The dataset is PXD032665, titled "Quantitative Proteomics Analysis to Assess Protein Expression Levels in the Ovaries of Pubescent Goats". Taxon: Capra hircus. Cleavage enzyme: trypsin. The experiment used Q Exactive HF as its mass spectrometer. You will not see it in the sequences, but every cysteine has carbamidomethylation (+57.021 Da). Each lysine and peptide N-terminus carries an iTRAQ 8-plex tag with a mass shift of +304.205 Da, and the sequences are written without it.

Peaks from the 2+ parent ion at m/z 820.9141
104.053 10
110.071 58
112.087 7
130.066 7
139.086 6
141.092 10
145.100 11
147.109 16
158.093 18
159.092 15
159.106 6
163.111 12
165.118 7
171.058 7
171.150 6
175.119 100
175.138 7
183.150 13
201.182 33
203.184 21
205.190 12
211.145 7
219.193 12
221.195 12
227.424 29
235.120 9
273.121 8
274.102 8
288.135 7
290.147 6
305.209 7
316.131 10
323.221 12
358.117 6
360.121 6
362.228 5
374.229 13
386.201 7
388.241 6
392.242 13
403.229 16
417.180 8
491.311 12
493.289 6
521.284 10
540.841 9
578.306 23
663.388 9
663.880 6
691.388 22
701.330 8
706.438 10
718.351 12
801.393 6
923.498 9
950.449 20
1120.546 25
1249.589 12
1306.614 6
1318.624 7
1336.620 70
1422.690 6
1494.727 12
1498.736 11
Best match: SEGIMTWELDR - very strong, 99%
Mods: only the fixed ones | Formula: C64[13C]7H113N18[15N]O23S | Calculated mass: 1639.8183 Da | Share of listed intensity explained: 40% | Bond coverage: 8 of 10 | Neutral mass: 1639.814 Da | Order not shown by the fragments: M5-T6, W7-E8
Labelled peaks:
mz,ion
104.053,immonium M
112.087,immonium R-NH3
158.093,y1-NH3
159.092,immonium W
175.119,y1
273.121,y2-NH3
290.147,y2
386.201,y3-NH3
392.242,b1
403.229,y3
417.180,int(TWE)
493.289,a2
521.284,b2
578.306,b3
691.388,b4
701.330,y5-NH3
718.351,y5
801.393,y6-H2O
923.498,b6
950.449,y7
1120.546,y9
1249.589,y10